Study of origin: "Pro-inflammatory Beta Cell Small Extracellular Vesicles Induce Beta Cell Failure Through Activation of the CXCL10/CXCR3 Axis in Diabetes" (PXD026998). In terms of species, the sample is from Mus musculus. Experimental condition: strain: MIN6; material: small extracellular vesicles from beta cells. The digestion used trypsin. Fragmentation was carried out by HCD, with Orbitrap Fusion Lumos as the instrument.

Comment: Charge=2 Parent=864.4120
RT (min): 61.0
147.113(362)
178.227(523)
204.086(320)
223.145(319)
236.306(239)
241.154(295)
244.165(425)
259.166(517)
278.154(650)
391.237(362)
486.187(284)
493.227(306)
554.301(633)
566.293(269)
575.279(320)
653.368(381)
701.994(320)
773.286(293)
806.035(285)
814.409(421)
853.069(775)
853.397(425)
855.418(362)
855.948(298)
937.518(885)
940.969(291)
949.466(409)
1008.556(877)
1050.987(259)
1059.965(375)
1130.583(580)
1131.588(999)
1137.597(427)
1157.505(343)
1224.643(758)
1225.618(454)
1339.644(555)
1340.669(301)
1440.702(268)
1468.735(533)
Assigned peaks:
147.11 y1+
278.15 y2+
391.24 y3+
554.30 y4+
653.37 y5+
937.52 y8+
1008.56 y9+
1137.60 y10+
1339.64 y12+
1440.70 y13+
486.19 b5-H2O+
1157.51 b12-NH3+
Assignment: ATDTDSEAGQVVYIMK 99%
PTMs: none
Formula: C73H118N18O28S
Calculated mass: 1726.8084 Da
Error: +0.6 ppm
Explained intensity: 34%
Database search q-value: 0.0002
Neutral mass: 1726.809 Da
Order not shown by the fragments: A1-D3, D5-S6, G9-V11